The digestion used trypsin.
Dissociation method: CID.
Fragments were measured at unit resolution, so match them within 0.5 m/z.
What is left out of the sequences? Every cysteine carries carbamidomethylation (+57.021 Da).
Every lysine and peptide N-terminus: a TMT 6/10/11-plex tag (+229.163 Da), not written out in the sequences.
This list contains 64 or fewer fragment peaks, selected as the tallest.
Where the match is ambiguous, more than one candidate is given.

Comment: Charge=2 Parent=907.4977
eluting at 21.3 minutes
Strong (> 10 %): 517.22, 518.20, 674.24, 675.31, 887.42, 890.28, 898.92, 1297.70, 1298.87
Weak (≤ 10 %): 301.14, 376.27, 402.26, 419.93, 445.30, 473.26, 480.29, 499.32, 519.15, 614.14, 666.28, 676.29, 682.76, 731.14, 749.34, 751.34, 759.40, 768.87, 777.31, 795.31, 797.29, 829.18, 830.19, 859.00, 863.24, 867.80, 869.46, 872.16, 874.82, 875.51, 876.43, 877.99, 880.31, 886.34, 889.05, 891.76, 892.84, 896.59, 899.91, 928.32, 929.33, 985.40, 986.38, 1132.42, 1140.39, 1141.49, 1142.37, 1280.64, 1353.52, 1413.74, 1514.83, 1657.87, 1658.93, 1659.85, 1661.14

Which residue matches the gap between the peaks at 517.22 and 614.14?
Gap of 96.92 observed, consistent with residue mass 97.05 for proline (P).

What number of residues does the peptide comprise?
Residues: 15.

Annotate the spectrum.
- 517.22: b3
- 518.20: b3 M+1
- 1297.70: y12
- 674.24: y6
- 886.34: y8
- 829.18: b6
- 928.32: b7
- 1140.39: b9
- 301.14: b1
- 985.40: y9
- 614.14: b4

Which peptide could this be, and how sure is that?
{"ATDPSQVPDVISSIR": 0.99}

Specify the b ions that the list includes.
b1, b3, b4, b6, b7 and b9.

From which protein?
TBC1 domain family member 4 (TBC1D4, O60343), residues 161 to 175.